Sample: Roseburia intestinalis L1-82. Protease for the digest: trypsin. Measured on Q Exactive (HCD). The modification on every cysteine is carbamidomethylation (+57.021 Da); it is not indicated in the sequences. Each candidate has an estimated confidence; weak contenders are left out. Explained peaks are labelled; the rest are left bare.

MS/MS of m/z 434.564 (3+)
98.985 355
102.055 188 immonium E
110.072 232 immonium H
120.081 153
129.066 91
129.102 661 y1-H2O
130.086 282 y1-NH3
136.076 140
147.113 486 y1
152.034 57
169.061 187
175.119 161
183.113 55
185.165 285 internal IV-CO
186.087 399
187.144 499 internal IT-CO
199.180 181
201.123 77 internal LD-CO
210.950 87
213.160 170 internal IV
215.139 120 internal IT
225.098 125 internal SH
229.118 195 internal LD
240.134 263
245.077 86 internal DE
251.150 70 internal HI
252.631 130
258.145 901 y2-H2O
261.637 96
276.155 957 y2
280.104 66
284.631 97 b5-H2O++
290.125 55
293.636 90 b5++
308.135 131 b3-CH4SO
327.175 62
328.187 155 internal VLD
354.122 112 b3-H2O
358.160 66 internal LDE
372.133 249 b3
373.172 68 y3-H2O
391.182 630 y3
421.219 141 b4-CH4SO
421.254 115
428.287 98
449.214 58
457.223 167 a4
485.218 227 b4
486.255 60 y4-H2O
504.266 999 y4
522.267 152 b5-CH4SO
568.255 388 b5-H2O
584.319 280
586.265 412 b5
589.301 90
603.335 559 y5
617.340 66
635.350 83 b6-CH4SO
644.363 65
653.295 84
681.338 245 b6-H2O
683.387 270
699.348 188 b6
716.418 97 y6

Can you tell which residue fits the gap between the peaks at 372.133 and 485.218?
Gap: 113.085 | Match: leucine or isoleucine (L/I) | Residue mass: 113.084

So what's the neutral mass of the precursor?
1300.670 Da. Working: subtract the proton mass 1.00728 from the m/z, then multiply by 3.

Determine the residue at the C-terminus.
K, lysine.

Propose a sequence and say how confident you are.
{"M[Oxidation]SHITIVLDEK": 0.99}

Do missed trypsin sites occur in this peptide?
No missed sites.

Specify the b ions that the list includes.
b3, b4, b5 and b6.

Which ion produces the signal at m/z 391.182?
m/z 391.182, ion y3, the last 3 residues (DEK), charge 1+.